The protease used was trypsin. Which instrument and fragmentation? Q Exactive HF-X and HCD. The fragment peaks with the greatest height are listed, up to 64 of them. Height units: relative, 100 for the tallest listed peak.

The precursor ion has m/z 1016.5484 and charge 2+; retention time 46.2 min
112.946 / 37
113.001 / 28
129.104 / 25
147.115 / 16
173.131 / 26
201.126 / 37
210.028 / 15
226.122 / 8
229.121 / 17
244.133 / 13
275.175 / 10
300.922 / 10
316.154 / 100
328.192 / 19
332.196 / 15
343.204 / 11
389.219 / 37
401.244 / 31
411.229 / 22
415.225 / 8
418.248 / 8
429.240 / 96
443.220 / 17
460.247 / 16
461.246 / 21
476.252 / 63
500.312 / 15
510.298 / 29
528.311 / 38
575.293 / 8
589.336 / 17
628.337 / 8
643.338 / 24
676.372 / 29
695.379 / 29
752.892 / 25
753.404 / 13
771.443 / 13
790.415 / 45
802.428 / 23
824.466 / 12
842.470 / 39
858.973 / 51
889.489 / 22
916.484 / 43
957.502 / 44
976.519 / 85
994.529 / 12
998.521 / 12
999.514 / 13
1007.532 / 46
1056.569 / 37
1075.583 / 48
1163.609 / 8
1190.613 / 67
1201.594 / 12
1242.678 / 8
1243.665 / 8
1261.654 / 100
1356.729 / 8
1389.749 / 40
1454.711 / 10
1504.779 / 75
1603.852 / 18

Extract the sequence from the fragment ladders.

The precursor at m/z 1016.5484, charge 2+, has a neutral mass of 2031.082 Da.

y ladder as read from the C-terminus, with water plus a proton (19.018) as the base:
y1 147.115: +128.097 = K
y2 275.175: +128.060 = Q
y3 332.196: +57.021 = G
y4 389.219: +57.023 = G
y5 476.252: +87.033 = S
y6 589.336: +113.084 = L/I
y7 676.372: +87.036 = S
y8 790.415: +114.043 = N
y9 889.489: +99.074 = V
y10 976.519: +87.030 = S
y11 1075.583: +99.064 = V
y12 1190.613: +115.030 = D
y13 1261.654: +71.041 = A
y14 1389.749: +128.095 = K
y15 1504.779: +115.030 = D
y16 1603.852: +99.073 = V
Last y ion to MH+: 428.24 = an unassigned stretch

The b-ion series, read from the N-terminus, with a start of 1.007 (one proton):
b2 201.126: +200.119 = a gap, perhaps L/I + S, or T + V
b3 316.154: +115.028 = D
b4 429.240: +113.086 = L/I
b5 528.311: +99.071 = V
b6 643.338: +115.027 = D
b8 842.470: +199.132 = a gap, perhaps A + K
b9 957.502: +115.032 = D
b10 1056.569: +99.067 = V
b12 1242.678: +186.109 = a gap, perhaps S + V
b13 1356.729: +114.051 = N

The steps fix <200.119>DLVDKADVSVNSLSGGQK, where a mass stands for residues that they leave open. Read L as L or I.

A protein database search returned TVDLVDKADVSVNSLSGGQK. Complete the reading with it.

200.119 Da is TV, whose residues add up to 200.116.
The whole peptide comes to 2031.048 Da, against 2031.082 measured.

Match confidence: 99%
Peak labels: y1 (147.115); y2 (275.175); y3 (332.196); y4 (389.219); y5 (476.252); y6 (589.336); y7 (676.372); y8 (790.415); y9 (889.489); y10 (976.519); y11 (1075.583); y12 (1190.613); y13 (1261.654); y14 (1389.749); y14(2+) (695.379); y15 (1504.779); y15(2+) (752.892); y16 (1603.852); y16(2+) (802.428); y17(2+) (858.973); y18(2+) (916.484); b2 (201.126); b3 (316.154); b4 (429.240); b5 (528.311); b6 (643.338); b8 (842.470); b9 (957.502); b10 (1056.569); b12 (1242.678); b13 (1356.729); y1-H2O (129.104); b4-H2O (411.229); b5-H2O (510.298); b8-H2O (824.466); a2 (173.131); a4 (401.244); a5 (500.312); precursor-H2O(2+) (1007.532); internal-DL (229.121); internal-DK (244.133); internal-VDL (328.192); internal-VDK (343.204); internal-DLVD (443.220)